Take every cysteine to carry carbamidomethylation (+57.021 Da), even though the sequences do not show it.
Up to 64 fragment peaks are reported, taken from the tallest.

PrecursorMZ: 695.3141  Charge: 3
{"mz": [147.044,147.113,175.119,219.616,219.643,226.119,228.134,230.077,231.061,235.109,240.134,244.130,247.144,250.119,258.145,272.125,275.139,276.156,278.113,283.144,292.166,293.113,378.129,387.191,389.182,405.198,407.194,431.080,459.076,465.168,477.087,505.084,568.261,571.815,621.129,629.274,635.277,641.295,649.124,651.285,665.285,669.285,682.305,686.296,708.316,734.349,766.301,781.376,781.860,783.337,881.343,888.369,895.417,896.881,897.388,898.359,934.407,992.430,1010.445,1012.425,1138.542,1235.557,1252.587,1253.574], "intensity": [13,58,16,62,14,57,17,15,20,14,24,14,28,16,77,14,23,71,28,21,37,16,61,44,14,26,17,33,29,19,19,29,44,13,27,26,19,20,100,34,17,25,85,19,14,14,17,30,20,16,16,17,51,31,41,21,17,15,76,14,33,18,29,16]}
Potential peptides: {"YKDDFYNKDNVNYEEK": "99%"}
Mods: none
Formula: C93H130N22O33
Precursor error: +1.6 ppm
Explained intensity: 58%
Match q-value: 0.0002
Organism: Plasmodium falciparum
Precursor neutral mass: 2082.920 Da
Order not fixed by the main ion series: Y1-K2
Labelled peaks:
ion	m/z
y5	682.305
y2-H2O	258.145
y8	1010.445
y2	276.156
int. DDF	378.129
y1	147.113
y7	895.417
y4	568.261
y3-H2O	387.191
y14^2+ iso1	897.388
b2	292.166
y9	1138.542
y14^2+	896.881
y6	781.376
y10	1252.587
int. YN	278.113
y3	405.198
b5	669.285
b2-NH3	275.139
a5	641.295
int. DD	231.061
y12^2+	781.860
y10-NH3	1235.557
y5-NH3	665.285
b3	407.194
y14-NH3^2+	888.369
int. YN-CO	250.119
int. YE	293.113
int. DN	230.077
y8-H2O	992.430
int. KD	244.130
b3-H2O	389.182

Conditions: The material is from Plasmodium falciparum 3D7. Sample details: genotype: episomal PfRbx1-myc expression; treatment: Myc-Trap immunoprecipitation; extract: anti-Myc immunoprecipitate eluate. Digestion was done with trypsin. Instrument used: Q Exactive HF. Fragmentation used: HCD.